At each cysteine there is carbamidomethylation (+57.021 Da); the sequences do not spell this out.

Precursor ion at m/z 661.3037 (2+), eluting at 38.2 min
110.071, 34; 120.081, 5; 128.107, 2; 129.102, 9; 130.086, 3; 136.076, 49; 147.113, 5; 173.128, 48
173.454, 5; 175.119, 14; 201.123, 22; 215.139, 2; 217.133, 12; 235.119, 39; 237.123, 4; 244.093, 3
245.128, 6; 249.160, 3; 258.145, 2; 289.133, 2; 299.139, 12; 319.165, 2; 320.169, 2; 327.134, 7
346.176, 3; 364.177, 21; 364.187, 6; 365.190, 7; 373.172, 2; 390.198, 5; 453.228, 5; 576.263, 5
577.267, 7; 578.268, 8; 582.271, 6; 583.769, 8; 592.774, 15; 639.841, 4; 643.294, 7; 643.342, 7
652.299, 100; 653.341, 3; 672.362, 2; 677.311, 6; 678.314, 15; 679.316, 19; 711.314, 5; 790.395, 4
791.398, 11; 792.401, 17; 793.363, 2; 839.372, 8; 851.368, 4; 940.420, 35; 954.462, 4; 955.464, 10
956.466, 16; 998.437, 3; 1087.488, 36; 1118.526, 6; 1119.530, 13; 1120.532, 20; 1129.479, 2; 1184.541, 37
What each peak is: 175.119 (y1 +R) | 453.228 (y3 +FM) | 582.271 (y4 +E) | 711.314 (y5 +E) | 839.372 (y6 +Q) | 940.420 (y7 +T) | 1087.488 (y8 +F) | 1184.541 (y9 +P) | 592.774 (y9²⁺) | 235.119 (b2 +HP) | 289.133 (y2-NH3) | 583.769 (y9-H2O²⁺) | 364.177 (b3-H2O) | 851.368 (b7-H2O) | 998.437 (b8-H2O) | 1129.479 (b9-H2O) | 652.299 (p-H2O²⁺) | 217.133 (int PF-CO) | 245.128 (int PF) | 346.176 (int PFT) | 110.071 (Imm-H) | 120.081 (Imm-F)
Possible identities:
- HPFTQEEFMR - 0.99
Modifications: none
Molecular formula: C59H84N16O17S
Theoretical neutral mass: 1320.5921 Da
Error: +0.6 ppm
Share of listed intensity explained: 51%
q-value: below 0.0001
Protein: Uncharacterized protein (SMUL_0589, A0AA86AK04)
Location: 86-95
Neutral mass: 1320.593 Da
Order not shown by the fragments: F8-M9

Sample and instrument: Species listed for the study: Sulfurospirillum multivorans and Sulfurospirillum cavolei NBRC 109482. The sample was digested using trypsin. Note that the data were acquired on Orbitrap Fusion with HCD fragmentation.